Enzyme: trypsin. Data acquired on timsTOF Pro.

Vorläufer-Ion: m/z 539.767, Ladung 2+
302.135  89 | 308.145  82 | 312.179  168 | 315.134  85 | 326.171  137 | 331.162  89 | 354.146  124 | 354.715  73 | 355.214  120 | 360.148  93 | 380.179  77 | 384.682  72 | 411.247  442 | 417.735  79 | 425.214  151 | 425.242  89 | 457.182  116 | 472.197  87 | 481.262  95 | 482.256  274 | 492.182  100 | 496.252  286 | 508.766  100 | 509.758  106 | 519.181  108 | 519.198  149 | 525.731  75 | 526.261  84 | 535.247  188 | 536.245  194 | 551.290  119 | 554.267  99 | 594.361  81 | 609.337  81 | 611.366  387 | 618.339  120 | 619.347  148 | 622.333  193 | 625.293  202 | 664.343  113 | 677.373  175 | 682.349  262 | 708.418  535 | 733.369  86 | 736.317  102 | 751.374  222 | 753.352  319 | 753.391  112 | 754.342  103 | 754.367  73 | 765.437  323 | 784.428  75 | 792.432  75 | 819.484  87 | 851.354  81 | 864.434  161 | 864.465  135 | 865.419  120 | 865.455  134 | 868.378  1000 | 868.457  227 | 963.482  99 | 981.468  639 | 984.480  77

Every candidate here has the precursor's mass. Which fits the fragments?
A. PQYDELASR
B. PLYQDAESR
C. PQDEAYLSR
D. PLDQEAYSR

Final answer: D, PLDQEAYSR. Count the b and y ions that match: 1 for A, 2 for B, 2 for C and 7 for D.

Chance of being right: 99%
Explained peaks: b3 (326.171); y3 (425.214); y4 (496.252); y5 (625.293); y6 (753.352); y7-NH3 (851.354); y7 (868.378); y8 (981.468)